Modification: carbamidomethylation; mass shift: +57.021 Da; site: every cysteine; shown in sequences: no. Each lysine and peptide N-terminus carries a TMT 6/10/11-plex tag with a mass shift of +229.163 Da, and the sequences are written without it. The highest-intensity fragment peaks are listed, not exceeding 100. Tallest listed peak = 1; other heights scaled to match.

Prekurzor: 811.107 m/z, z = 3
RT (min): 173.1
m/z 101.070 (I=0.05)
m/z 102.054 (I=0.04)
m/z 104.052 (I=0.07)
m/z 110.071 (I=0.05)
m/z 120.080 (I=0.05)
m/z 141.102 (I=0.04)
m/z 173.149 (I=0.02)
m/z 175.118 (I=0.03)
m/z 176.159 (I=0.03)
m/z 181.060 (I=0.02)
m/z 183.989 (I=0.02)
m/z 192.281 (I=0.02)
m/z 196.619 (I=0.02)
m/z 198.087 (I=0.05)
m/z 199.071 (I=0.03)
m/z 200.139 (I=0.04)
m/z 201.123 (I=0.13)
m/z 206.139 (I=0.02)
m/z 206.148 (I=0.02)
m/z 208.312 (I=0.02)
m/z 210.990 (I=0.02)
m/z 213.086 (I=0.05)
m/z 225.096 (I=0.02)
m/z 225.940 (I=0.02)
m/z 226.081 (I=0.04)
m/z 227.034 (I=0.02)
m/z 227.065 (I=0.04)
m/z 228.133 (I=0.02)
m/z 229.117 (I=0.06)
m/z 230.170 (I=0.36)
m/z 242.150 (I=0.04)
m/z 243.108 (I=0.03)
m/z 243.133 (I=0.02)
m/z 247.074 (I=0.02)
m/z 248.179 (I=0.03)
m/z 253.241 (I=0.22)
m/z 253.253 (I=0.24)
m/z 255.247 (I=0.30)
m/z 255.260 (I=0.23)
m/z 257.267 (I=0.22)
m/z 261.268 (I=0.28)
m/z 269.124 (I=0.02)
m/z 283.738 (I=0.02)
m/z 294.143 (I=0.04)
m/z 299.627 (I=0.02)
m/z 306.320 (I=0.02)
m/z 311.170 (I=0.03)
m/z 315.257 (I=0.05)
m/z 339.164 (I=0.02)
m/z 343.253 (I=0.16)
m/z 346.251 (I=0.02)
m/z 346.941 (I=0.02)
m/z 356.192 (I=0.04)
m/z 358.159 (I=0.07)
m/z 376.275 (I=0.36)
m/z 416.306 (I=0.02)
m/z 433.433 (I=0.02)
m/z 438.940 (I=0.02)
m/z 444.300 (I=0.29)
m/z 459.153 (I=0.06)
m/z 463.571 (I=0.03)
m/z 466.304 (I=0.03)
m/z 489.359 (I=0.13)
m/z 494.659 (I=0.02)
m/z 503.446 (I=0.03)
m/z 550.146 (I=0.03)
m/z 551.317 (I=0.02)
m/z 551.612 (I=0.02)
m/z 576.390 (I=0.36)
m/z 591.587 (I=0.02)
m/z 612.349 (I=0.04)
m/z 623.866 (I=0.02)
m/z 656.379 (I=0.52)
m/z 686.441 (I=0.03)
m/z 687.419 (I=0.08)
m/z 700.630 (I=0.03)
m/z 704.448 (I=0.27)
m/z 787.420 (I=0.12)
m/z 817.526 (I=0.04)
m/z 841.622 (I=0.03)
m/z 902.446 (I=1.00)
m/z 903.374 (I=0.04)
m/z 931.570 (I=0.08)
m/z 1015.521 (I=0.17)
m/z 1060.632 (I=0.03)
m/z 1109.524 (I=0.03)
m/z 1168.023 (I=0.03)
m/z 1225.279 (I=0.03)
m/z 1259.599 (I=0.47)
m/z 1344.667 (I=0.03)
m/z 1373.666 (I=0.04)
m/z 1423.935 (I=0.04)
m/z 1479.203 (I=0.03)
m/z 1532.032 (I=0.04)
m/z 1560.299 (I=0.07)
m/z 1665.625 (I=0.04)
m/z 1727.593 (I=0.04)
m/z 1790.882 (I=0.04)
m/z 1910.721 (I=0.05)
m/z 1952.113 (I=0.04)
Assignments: b6 (902.45), b4 (656.38), b9 (1259.60), intact tag (230.17), y3 (576.39), y1 (376.28), b2 (444.30), y4 (704.45), b7 (1015.52), b1 (343.25), internal SL (201.12), y2 (489.36), b5 (787.42), y6 (931.57), y4-NH3 (687.42), internal DLE (358.16), immonium M (104.05), internal PDMD (459.15), internal DL (229.12), immonium Q (101.07), a1 (315.26), internal PD (213.09), internal IQ (242.15), y5 (817.53), internal NL-CO (200.14), immonium E (102.05), internal IQN (356.19), y4-H2O (686.44), internal QN (243.11), internal LE (243.13), a2 (416.31), internal DM (247.07), internal NL (228.13)
Suggested sequence: ITPDMDLEDIQNLQSLK
Reliability: 0.99
Also possible: none in contention
Share of listed intensity explained: 61%; Cleavages seen: 13 of 16; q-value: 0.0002; Source protein: Large subunit ribosomal protein L41 (MGAL_10B092107, A0A8B6DUE2); Location: 139-155; Species: Mytilus galloprovincialis

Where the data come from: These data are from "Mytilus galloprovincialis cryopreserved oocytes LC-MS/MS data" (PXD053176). Species sampled: Mytilus galloprovincialis. Sample conditions: material: oocytes; multiplexed conditions: seawater control, DMSO 1.5 M, ethylene glycol 1.5 M, each cryoprotectant with flash freezing or monitored slow freezing; fraction: 5. Enzyme used for proteolysis: trypsin. Mass spectrometer used: LTQ Orbitrap Elite.